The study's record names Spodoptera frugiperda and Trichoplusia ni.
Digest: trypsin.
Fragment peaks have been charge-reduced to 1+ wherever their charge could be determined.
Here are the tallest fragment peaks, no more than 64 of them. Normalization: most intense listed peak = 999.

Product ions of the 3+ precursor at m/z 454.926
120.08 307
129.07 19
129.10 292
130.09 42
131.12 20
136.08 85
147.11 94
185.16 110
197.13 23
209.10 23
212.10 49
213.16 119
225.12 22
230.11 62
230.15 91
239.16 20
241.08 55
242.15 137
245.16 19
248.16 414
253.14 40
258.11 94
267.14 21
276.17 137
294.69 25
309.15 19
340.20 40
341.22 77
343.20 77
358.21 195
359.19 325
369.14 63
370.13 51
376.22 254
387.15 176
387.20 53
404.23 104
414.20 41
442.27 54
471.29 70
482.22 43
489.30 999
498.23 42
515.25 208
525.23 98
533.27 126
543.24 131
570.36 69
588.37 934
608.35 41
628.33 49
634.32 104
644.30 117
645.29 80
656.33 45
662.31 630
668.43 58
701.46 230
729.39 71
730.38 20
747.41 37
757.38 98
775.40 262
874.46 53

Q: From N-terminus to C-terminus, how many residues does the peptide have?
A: 11 residues long.

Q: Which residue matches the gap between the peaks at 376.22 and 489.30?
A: The spacing of 113.08 matches leucine or isoleucine (L/I), whose residue mass is 113.08.

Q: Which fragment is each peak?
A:
147.11: y1 +K
248.16: y2 +T
376.22: y3 +Q
489.30: y4 +L
245.16: y4++
588.37: y5 +V
294.69: y5++
701.46: y6 +I
608.35: y10++
276.17: b2 +FK
404.23: b3 +Q
533.27: b4 +E
267.14: b4++
662.31: b5 +E
775.40: b6 +I
129.10: y1-H2O
130.09: y1-NH3
230.15: y2-H2O
358.21: y3-H2O
359.19: y3-NH3
471.29: y4-H2O
570.36: y5-H2O
387.20: b3-NH3
644.30: b5-H2O
645.29: b5-NH3
757.38: b6-H2O
634.32: a5
747.41: a6
185.16: IV-CO internal
212.10: QT-H2O internal
213.16: IV internal
230.11: QT internal
242.15: LQ internal
258.11: QE internal
341.22: VLQ internal
369.14: QEE-H2O internal
387.15: QEE internal
442.27: VLQT internal
120.08: imm(F)

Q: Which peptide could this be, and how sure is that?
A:
1. FKQEEIVLQTK (99%)

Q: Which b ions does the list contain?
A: b2, b3, b4, b5 and b6.

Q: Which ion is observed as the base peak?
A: m/z 489.30 is identified as y4, representing the last 4 residues (LQTK), charge 1+.